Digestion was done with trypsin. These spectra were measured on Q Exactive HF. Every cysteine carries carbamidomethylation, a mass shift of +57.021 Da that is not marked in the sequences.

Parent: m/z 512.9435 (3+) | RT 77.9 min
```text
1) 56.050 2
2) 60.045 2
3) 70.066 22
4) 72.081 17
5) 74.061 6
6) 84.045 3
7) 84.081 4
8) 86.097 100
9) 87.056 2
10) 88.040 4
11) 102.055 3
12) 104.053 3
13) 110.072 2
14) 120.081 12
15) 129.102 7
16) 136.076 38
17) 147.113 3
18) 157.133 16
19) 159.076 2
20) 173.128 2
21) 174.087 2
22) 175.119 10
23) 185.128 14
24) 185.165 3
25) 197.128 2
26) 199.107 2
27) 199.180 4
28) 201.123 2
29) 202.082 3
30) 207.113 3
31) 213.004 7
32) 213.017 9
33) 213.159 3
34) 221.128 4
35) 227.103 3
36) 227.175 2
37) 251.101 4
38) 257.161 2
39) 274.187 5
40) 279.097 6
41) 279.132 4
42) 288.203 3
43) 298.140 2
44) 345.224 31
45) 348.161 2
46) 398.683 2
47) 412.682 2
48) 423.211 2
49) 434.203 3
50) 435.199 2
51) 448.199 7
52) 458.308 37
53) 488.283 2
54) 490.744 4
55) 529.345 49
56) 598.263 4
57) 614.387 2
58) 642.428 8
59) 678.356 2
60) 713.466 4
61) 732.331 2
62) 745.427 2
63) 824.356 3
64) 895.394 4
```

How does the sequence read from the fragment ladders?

The 3+ precursor ion, m/z 512.9435, has neutral mass 1535.809 Da.

Stepping through the y ions from the C-terminus, beginning from water plus a proton (19.018):
y1 175.119: +156.101 = R
y2 274.187: +99.068 = V
y3 345.224: +71.037 = A
y4 458.308: +113.084 = L/I
y5 529.345: +71.037 = A
y6 642.428: +113.083 = L/I
y7 713.466: +71.038 = A
Difference between MH+ and the last y ion: 823.35 = an unassigned stretch

Reading from the N-terminal end, the b series starts at a proton (1.007):
b2 279.097: +278.090 = perhaps D + Y, or F + M, or M + M(+15.99) (order unknown)
b3 435.199: +156.102 = R
b4 598.263: +163.064 = Y
b6 824.356: +226.093 = perhaps E + P (order unknown)
b7 895.394: +71.038 = A

That gives [278.090 Da]RY[226.093 Da]ALALAVR; these steps do not settle the rest. Read L as L or I.

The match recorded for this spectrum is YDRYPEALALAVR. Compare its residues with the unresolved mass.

YD accounts for the 278.090 gap (calc. 278.090).
PE accounts for the 226.093 gap (calc. 226.095).
Whole peptide: calculated 1535.810 Da, measured 1535.809.

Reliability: very high
Assignments:
86.097	imm(L/I)
529.345	y5
136.076	imm(Y)
458.308	y4
345.224	y3
70.066	imm(P)
72.081	imm(V)
157.133	internal AL-28
185.128	internal AL
175.119	y1
642.428	y6
448.199	b7(2+)
279.097	b2
274.187	y2
598.263	b4
88.040	imm(D)
895.394	b7
251.101	a2
713.466	y7
84.045	imm(E-18)
102.055	imm(E)
227.103	internal PE
824.356	b6
298.140	internal PEA
435.199	b3
412.682	b6(2+)
257.161	y2-17
348.161	b5(2+)
199.107	internal PE-28